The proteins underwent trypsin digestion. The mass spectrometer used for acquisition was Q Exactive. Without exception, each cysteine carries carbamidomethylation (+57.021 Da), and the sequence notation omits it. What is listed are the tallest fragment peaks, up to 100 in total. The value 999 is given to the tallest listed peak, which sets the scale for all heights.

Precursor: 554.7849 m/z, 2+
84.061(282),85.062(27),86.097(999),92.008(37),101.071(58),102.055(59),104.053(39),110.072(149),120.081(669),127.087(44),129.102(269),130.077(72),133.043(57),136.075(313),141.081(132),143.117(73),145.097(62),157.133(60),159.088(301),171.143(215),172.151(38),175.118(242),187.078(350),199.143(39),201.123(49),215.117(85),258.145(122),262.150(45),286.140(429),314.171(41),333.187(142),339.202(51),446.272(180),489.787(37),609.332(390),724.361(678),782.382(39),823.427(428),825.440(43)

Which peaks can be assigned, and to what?
175.118 = y(1) | 262.150 = y(2) | 333.187 = y(3) | 446.272 = y(4) | 609.332 = y(5) | 724.361 = y(6) | 823.427 = y(7) | 286.140 = b(3) | 258.145 = a(3) | 199.143 = int(VV) | 314.171 = int(DVV) | 86.097 = Imm-L/I | 136.075 = Imm-Y

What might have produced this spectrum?
ADVVDYLASR
Estimated confidence: 0.99
Runners-up: none in contention

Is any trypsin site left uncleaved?
No missed cleavages.

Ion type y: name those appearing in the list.
y1, y2, y3, y4, y5, y6 and y7.

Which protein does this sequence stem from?
Acetyltransferase component of pyruvate dehydrogenase complex (GSMUA_312090.1, A0A804KU88, Musa acuminata), residues 275 to 284 (not unique: other genes encoding it, 1).